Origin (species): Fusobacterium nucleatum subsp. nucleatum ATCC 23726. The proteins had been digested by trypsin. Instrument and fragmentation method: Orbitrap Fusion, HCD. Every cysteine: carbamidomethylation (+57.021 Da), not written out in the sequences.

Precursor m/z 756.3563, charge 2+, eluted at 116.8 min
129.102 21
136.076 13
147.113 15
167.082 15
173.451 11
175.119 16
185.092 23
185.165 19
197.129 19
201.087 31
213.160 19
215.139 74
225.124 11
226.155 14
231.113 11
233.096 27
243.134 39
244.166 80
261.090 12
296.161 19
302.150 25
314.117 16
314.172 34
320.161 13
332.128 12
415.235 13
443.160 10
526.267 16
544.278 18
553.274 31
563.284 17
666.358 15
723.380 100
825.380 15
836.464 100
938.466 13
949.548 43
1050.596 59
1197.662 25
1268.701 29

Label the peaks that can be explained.
147.113  y1
244.166  y2
563.284  y5
825.380  y7
938.466  y8
261.090  b2
332.128  b3
129.102  y1-H2O
226.155  y2-H2O
314.117  b3-H2O
443.160  b4-H2O
233.096  a2
296.161  AEL-H2O internal
314.172  AEL internal

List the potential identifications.
EMAELLFDFGDPK [99%]

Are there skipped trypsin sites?
No site was missed.

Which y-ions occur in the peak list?
y1, y2, y5, y7 and y8.